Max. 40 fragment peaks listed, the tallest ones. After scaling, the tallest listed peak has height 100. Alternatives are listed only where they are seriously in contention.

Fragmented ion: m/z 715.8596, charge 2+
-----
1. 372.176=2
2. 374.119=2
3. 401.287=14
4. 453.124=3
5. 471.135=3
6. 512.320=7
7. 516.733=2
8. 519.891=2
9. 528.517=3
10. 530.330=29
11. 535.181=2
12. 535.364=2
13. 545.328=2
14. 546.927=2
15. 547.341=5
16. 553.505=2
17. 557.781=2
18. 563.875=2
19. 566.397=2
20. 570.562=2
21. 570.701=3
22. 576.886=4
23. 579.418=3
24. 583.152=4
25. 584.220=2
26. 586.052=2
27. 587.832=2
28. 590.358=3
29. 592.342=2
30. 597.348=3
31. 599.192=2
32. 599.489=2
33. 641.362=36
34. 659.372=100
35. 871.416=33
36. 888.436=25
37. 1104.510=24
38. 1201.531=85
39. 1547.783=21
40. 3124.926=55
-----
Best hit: VLNSENDEEILR (highly likely)
Formula: C59H99N17O24 | Matched intensity: 71% | Cleavages seen: 5 of 11 | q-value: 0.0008 | Order not shown by the fragments: V1-N3, S4-E5, N6-D7, I10-R12
Explained peaks: 372.176: int(EEI), 374.119: int(DEE), 401.287: y3, 512.320: y4-H2O, 530.330: y4, 641.362: y5-H2O, 659.372: y5, 871.416: y7-NH3, 888.436: y7, 1104.510: y9, 1201.531: y10-NH3

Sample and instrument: Taxonomy: Clostridioides difficile 630. Conditions of this sample: strain: 630; method: 15N metabolic labelling; ZIC-HILIC fractionation; nanoLC FT-ICR MS/MS. Peptides were produced with trypsin as the protease.